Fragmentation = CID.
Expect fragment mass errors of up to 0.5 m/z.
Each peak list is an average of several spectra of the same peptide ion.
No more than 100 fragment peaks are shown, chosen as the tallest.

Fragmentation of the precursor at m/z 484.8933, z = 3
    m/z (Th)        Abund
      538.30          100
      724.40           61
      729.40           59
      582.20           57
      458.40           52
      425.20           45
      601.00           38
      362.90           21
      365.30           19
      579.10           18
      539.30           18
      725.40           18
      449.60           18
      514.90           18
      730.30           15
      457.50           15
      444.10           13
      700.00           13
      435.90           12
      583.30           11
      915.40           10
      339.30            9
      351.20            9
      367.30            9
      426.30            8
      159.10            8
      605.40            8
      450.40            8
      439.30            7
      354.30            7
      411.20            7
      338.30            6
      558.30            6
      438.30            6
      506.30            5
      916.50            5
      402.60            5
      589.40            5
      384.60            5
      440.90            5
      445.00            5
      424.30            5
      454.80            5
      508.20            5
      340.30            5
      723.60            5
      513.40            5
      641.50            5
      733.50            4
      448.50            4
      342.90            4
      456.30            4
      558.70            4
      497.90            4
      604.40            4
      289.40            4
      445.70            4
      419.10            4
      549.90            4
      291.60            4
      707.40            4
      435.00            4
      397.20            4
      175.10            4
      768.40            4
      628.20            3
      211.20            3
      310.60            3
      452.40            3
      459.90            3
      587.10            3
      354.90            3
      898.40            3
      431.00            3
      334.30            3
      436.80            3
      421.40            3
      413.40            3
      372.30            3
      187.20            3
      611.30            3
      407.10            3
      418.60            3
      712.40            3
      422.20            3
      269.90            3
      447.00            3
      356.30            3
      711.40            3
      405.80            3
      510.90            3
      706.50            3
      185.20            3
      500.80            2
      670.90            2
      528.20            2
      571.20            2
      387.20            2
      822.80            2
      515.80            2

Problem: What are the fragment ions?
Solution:
- y1+ +R, 175.10
- y3+ +SY, 425.20
- y4+ +L, 538.30
- y5+ +W, 724.40
- y5++, 362.90
- b5+, 582.20
- b6+ +F, 729.40
- b6++, 365.30
- b7+ +W, 915.40
- b7++, 458.40
- b8++ +L, 514.90
- W immonium, 159.10
- y3+ 13C, 426.30
- y4+ 13C, 539.30
- b5+ 13C, 583.30
- y5+ 13C, 725.40
- b6+ 13C, 730.30
- b7+ 13C, 916.50

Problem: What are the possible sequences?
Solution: HTDNNFWLSYR
Posterior probability: 99%

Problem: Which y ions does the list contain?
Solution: y1, y3, y4 and y5.

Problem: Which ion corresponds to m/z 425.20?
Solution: Ion y3+ is the peak at m/z 425.20: the last 3 residues (SYR), charge 1+.

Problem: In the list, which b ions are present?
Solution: b5, b6, b7 and b8.

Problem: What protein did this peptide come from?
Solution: 1,4-alpha-glucan branching enzyme GlgB (glgB, P07762), residues 256 to 266.